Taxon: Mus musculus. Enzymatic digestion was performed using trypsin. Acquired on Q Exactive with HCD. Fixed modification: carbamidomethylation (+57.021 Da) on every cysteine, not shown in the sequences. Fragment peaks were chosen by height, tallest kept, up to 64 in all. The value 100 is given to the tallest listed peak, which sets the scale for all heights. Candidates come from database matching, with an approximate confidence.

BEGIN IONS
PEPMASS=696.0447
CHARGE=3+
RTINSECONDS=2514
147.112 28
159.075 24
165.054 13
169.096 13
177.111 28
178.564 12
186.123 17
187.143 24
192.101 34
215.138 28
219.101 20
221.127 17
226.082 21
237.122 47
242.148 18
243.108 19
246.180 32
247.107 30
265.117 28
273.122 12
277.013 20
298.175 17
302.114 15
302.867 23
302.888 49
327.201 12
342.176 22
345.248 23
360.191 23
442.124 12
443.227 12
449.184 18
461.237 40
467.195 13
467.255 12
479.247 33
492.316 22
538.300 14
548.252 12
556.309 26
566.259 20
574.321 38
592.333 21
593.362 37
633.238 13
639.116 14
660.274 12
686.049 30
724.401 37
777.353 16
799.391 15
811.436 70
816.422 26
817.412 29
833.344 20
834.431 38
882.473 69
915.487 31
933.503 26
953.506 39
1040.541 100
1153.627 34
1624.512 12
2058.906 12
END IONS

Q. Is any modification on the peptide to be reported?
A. No, none.

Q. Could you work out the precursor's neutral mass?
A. It comes to 2085.112 Da, via (m/z − 1.00728) × 3.

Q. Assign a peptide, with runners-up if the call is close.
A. YTLTIQNVLSAASMTFVVK
Probability: 0.99

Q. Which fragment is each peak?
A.
- y1, 147.112
- y2, 246.180
- y3, 345.248
- y4, 492.316
- y5, 593.362
- y6, 724.401
- y7, 811.436
- y8, 882.473
- y9, 953.506
- y10, 1040.541
- y11, 1153.627
- b2, 265.117
- b4, 479.247
- b5, 592.333
- b7, 834.431
- b8, 933.503
- b2-H2O, 247.107
- b3-H2O, 360.191
- b4-H2O, 461.237
- b5-H2O, 574.321
- b7-H2O, 816.422
- b7-NH3, 817.412
- b8-H2O, 915.487
- a2, 237.122
- internal-SA, 159.075
- internal-TL-CO, 187.143
- internal-TL, 215.138
- internal-IQ, 242.148
- internal-QN, 243.108
- internal-NVL, 327.201
- internal-QNV, 342.176
- internal-SMTF, 467.195